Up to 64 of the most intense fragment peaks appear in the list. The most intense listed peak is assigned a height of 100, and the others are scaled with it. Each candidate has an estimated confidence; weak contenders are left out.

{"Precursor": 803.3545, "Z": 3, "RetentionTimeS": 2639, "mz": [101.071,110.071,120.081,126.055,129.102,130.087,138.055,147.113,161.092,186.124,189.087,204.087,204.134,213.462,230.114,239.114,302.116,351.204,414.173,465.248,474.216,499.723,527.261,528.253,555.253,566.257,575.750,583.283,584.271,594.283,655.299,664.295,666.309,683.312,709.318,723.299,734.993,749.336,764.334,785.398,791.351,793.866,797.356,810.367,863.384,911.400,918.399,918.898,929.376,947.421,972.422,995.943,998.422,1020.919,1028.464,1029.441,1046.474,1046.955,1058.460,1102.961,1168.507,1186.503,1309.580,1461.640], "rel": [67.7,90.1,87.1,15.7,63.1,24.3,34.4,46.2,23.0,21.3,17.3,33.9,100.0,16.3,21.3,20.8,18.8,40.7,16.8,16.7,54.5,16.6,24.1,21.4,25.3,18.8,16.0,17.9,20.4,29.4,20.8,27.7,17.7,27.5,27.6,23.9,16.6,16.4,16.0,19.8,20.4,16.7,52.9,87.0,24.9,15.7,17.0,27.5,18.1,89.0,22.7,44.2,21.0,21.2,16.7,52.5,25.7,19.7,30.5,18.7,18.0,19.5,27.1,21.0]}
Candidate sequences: {"TSQTHQNNSTSFQHTDENFGK": "99%"}
Formula: C99H146N32O39 | Precursor mass error: -0.3 ppm | Matched intensity: 78% | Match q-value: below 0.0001 | Organism: Mus musculus | Precursor neutral mass: 2407.042 Da | Order not fixed by the main ion series: T1-S2, F12-Q13
Annotation:
- imm. Q, 101.071
- imm. H, 110.071
- imm. F, 120.081
- y1-H2O+, 129.102
- y1-NH3+, 130.087
- y1+, 147.113
- a2+, 161.092
- y2-H2O+, 186.124
- b2+, 189.087
- y2+, 204.134
- internal-QT, 230.114
- internal-TH, 239.114
- y3+, 351.204
- y4+, 465.248
- y8++, 474.216
- b9++, 499.723
- a5+, 527.261
- b5+, 555.253
- y5+, 594.283
- y11++, 655.299
- b6+, 683.312
- y6+, 709.318
- y13++, 749.336
- b14-NH3++, 791.351
- b7+, 797.356
- y7+, 810.367
- y15++, 863.384
- b8+, 911.400
- y16-H2O++, 918.399
- y16-NH3++, 918.898
- y8+, 947.421
- b17++, 972.422
- y17++, 995.943
- b9+, 998.422
- b18-NH3++, 1020.919
- b18++, 1029.441
- y18++, 1046.474
- y9-NH3+, 1058.460
- b19++, 1102.961
- b11-H2O+, 1168.507
- b11+, 1186.503
- y11+, 1309.580
- b13+, 1461.640

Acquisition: The sample was obtained from Mus musculus. Recorded for this sample: genotype: wild type; material: kidney; extract: integral membrane fraction (carbonate-extracted); time: adult. The digesting enzyme was trypsin.